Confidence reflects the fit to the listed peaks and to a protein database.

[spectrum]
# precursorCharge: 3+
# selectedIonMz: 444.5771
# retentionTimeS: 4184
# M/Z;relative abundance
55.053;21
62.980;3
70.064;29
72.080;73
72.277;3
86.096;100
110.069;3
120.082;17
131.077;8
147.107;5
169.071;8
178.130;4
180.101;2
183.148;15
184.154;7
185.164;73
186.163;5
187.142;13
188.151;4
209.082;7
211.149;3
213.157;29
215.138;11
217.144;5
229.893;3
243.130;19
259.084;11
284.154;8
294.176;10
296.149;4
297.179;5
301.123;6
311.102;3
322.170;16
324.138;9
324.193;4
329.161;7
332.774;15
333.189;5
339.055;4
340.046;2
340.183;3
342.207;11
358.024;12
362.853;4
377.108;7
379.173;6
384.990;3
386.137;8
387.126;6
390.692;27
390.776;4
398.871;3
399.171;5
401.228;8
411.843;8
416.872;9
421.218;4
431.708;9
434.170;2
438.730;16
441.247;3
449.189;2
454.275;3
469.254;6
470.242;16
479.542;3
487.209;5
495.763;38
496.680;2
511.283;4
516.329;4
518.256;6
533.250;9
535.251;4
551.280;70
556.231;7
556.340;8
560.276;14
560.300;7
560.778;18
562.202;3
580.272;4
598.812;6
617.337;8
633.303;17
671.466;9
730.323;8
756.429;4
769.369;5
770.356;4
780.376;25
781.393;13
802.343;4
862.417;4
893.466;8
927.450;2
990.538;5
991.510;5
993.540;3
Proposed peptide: VLEPLFYHWK
Confidence in the match: confident, 99%
Calculated monoisotopic mass: 1330.7074 Da; Mass error: +1.6 ppm; From protein: Sulfite reductase [ferredoxin], chloroplastic (L484_015306, W9RR24); Position in protein: 597-606; Observed mass: 1330.709 Da
Annotated peaks: 70.06 (imm(P)); 72.08 (imm(V)); 86.10 (imm(L/I)); 110.07 (imm(H)); 120.08 (imm(F)); 185.16 (a2); 213.16 (b2); 215.14 (internal-LE-CO); 243.13 (internal-LE); 322.17 (internal-LEP-H2O); 324.19 (b3-H2O); 333.19 (y2); 340.18 (internal-LEP); 342.21 (b3); 390.69 (y5²⁺); 438.73 (y6-NH3²⁺); 470.24 (y3); 495.76 (y7²⁺); 551.28 (y8-H2O²⁺); 560.28 (y8²⁺); 560.78 (y8²⁺ 13C); 633.30 (y4); 780.38 (y5); 893.47 (y6); 990.54 (y7)

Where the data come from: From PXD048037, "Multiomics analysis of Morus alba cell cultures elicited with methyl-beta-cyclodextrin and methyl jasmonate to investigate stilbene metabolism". The sample was sourced from Morus alba. Sample details: material: suspension culture cells; extract: total protein, phenol extraction, tryptic digest; time: 72 h. Enzymatic digestion was performed using trypsin. Run on 6550 iFunnel Q-TOF LC/MS, fragmented with CID.